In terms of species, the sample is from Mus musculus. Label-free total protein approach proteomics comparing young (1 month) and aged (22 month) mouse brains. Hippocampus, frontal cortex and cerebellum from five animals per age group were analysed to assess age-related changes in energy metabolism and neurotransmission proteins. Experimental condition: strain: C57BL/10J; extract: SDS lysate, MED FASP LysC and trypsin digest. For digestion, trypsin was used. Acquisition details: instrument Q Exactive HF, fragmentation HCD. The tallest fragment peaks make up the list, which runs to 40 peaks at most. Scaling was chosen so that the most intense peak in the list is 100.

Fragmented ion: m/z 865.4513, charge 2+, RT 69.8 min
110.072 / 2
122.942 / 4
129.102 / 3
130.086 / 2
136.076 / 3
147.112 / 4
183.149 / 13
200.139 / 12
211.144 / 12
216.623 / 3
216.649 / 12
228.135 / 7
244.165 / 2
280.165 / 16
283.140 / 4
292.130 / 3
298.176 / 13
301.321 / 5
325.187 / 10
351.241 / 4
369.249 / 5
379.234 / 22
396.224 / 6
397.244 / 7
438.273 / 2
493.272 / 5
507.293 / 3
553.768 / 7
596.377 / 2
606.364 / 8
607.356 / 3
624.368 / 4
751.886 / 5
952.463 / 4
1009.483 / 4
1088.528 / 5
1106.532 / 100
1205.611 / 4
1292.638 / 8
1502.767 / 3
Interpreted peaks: 147.112 -> y1 +K | 952.463 -> y10 | 1009.483 -> y11 +G | 1106.532 -> y12 +P | 553.768 -> y12 2+ | 1205.611 -> y13 +V | 1292.638 -> y14 +S | 1502.767 -> y16 +PI | 751.886 -> y16 2+ | 228.135 -> b2 +NL | 325.187 -> b3 +P | 438.273 -> b4 +I | 624.368 -> b6 +SV | 129.102 -> y1-H2O | 130.086 -> y1-NH3 | 1088.528 -> y12-H2O | 507.293 -> b5-H2O | 606.364 -> b6-H2O | 607.356 -> b6-NH3 | 200.139 -> a2 | 596.377 -> a6 | 183.149 -> int. LP-CO | 211.144 -> int. LP | 280.165 -> int. PIS-H2O | 298.176 -> int. PIS | 397.244 -> int. PISV
Interpretation: NLPISVPGPSSSTASTSK, 0.90
Mods: none | Elemental formula: C73H124N20O28 | Calculated monoisotopic mass: 1728.8894 Da | Intensity explained: 76% | Bond coverage: 8 of 17 | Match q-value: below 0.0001 | Protein match: Serine/threonine-protein phosphatase 4 regulatory subunit 4 (Ppp4r4, Q8C0Y0) | Taxon: Mus musculus | Measured neutral mass: 1728.888 Da